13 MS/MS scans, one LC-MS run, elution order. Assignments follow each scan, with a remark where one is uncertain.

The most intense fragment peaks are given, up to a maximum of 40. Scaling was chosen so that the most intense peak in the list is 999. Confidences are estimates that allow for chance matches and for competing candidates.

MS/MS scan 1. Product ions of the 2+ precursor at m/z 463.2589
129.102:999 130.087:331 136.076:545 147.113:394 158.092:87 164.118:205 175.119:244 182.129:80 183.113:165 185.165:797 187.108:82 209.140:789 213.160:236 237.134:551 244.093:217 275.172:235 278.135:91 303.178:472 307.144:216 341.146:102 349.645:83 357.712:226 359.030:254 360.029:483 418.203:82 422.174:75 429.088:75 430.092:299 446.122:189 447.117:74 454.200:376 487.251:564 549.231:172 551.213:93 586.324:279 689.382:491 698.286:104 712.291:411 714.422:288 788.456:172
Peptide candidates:
1) HVSVDQLK (low)
Peak labels:
147.113 y1+
689.382 y6+
788.456 y7+
237.134 b2+
129.102 y1-H2O+
130.087 y1-NH3+
209.140 a2+

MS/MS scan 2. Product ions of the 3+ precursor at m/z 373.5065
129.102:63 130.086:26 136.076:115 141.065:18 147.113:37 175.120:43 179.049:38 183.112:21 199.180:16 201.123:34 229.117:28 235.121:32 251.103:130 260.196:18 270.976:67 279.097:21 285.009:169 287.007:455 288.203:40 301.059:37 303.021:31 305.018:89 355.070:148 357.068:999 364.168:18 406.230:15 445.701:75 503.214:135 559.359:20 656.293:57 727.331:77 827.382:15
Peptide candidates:
1) IDYASRPHC(+57.02) (fairly high)
Calculated mass: 1117.4975 Da | Cleavages seen: 5 of 8 | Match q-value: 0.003 | Organism: Dictyostelium discoideum
Peak labels:
179.049 y1+
656.293 y5+
727.331 y6+
364.168 y6++
445.701 y7++
503.214 y8++
229.117 b2+
201.123 a2+
136.076 imm Y

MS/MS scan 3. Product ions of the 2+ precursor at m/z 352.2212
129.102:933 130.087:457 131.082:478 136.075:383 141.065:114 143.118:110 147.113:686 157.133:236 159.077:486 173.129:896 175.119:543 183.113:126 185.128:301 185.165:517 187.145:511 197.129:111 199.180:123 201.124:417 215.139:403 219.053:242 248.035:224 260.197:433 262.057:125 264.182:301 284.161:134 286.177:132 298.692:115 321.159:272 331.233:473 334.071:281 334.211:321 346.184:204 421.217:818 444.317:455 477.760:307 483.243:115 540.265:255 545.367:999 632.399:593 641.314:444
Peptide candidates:
1) ASTIALK (fairly high)
Calculated mass: 702.4276 Da | Cleavages seen: 6 of 6 | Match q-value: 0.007 | Organism: Dictyostelium discoideum
Peak labels:
147.113 y1+
260.197 y2+
331.233 y3+
444.317 y4+
545.367 y5+
632.399 y6+
159.077 b2+
129.102 y1-H2O+
130.087 y1-NH3+
264.182 y5-H2O++
141.065 b2-H2O+
131.082 a2+
286.177 TIA internal
Likely co-fragmented peptide: VLSLTGHGNR, 3+, precursor 351.86. Ions: y1+ 175.119, y3+ 346.184, y4+ 483.243, y5+ 540.265, y6+ 641.314

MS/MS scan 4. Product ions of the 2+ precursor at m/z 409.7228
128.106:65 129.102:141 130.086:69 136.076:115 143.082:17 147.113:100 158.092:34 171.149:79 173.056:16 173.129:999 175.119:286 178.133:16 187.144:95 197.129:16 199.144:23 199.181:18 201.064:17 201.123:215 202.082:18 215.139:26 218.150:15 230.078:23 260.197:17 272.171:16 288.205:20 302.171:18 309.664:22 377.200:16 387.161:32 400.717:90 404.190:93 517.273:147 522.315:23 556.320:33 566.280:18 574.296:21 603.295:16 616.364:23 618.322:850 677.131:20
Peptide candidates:
1) SITLNDR (low)
Peak labels:
175.119 y1+
404.190 y3+
517.273 y4+
618.322 y5+
309.664 y5++
201.123 b2+
302.171 b3+
158.092 y1-NH3+
387.161 y3-NH3+
173.129 a2+
400.717 precursor-H2O++
187.144 IT-CO internal
197.129 IT-H2O internal
202.082 ND-CO internal
215.139 IT internal
230.078 ND internal

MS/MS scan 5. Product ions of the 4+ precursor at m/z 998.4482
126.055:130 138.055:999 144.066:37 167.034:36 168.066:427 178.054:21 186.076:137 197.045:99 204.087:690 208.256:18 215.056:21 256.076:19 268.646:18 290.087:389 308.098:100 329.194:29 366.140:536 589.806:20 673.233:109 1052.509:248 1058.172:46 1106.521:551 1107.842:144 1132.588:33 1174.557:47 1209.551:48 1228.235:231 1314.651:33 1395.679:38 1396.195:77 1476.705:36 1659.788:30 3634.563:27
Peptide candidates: not identified

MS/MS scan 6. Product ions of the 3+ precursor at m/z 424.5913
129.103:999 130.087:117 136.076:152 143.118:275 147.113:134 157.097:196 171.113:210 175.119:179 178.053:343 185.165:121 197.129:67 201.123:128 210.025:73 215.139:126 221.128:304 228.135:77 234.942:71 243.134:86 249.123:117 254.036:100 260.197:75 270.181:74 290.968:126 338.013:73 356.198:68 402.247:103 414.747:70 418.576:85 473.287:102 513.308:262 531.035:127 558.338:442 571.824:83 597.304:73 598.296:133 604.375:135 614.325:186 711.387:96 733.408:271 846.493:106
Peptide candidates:
1) GVAVVISEEKLK (fairly high)
Calculated mass: 1270.7497 Da | Cleavages seen: 7 of 11 | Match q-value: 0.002 | Organism: Dictyostelium discoideum
Peak labels:
147.113 y1+
260.197 y2+
733.408 y6+
846.493 y7+
473.287 y8++
558.338 y10++
157.097 b2+
228.135 b3+
130.087 y1-NH3+
414.747 y7-H2O++
129.103 a2+
270.181 VAV internal

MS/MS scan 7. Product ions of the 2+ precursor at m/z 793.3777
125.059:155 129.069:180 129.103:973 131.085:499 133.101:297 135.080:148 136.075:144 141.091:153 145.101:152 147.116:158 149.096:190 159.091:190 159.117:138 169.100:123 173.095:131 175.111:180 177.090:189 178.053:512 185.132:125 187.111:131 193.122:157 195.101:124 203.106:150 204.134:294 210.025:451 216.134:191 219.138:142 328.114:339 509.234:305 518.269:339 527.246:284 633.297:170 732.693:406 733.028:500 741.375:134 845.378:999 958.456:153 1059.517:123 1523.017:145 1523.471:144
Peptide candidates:
1) (-17.03)-QASKETLPDDWQGK (fairly high)
Calculated mass: 1584.7420 Da | Cleavages seen: 6 of 13 | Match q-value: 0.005 | Organism: Dictyostelium discoideum
Peak labels:
204.134 y2+
518.269 y4+
633.297 y5+
845.378 y7+
958.456 y8+
1059.517 y9+
527.246 b5+
741.375 b7+
129.103 y1-H2O+
187.111 y2-NH3+
509.234 b5-H2O+
328.114 PDD internal
159.091 imm W

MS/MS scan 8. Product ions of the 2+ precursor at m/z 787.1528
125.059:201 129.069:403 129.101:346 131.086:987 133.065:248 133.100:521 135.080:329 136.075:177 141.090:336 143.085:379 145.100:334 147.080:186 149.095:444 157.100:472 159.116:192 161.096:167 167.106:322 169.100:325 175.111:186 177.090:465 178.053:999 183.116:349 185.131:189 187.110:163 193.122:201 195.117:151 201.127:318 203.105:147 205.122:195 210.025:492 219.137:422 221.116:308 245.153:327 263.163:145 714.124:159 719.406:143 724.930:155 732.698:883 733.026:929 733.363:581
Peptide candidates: unknown

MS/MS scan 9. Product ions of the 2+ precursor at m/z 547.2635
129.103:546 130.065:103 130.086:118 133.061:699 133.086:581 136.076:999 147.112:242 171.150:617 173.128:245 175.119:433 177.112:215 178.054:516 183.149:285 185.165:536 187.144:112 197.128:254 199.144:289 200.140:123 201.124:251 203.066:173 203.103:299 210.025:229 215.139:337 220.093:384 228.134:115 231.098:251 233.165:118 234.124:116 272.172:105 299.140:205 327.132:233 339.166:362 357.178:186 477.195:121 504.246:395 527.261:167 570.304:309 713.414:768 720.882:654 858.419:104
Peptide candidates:
1) EINFIEQSN (fairly high)
Calculated mass: 1092.5088 Da | Cleavages seen: 5 of 8 | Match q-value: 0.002 | Organism: Dictyostelium discoideum
Peak labels:
133.061 y1+
220.093 y2+
477.195 y4+
357.178 b3+
504.246 b4+
203.066 y2-NH3+
339.166 b3-H2O+
215.139 a2+

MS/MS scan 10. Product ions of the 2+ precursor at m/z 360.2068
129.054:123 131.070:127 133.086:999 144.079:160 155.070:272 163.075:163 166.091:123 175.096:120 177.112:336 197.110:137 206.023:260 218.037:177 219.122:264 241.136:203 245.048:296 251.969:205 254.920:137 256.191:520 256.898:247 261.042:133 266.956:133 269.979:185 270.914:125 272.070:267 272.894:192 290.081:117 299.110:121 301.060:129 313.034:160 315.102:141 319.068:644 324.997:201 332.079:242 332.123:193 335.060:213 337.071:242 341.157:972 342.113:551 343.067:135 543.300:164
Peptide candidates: unidentified

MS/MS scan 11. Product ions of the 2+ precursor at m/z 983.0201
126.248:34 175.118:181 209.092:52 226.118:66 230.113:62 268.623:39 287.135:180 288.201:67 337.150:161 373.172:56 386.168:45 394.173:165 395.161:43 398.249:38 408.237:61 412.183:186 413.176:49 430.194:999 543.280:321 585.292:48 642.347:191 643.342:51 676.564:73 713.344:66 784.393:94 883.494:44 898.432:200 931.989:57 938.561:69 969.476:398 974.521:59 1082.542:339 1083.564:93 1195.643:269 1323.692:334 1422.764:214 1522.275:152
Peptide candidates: not identified

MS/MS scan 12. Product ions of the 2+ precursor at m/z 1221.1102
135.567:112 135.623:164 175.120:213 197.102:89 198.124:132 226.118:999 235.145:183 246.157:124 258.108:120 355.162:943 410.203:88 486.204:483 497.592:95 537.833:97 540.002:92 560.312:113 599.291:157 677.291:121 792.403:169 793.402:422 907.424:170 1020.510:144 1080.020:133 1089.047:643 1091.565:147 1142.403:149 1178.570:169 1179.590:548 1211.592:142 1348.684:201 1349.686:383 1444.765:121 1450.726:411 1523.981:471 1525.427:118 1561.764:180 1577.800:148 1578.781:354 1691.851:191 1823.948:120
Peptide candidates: unassigned

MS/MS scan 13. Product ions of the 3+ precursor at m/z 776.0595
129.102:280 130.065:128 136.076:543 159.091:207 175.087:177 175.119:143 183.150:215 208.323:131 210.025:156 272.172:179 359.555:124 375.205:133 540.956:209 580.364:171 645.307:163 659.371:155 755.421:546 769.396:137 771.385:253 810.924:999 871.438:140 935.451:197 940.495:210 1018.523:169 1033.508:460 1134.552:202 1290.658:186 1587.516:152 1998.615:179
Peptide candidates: no peptide assigned

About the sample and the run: The sample was prepared from Dictyostelium discoideum. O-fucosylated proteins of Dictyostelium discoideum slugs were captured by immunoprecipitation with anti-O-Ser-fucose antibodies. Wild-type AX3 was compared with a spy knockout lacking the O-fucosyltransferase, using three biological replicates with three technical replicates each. Sample details: strain: AX3; genotype: wild type; treatment: immunoprecipitation with anti-O-Ser-fucose antibody; extract: anti-FOS immunoprecipitate. Proteins were digested with trypsin. Spectra were acquired by HCD fragmentation; the instrument was Q Exactive Plus.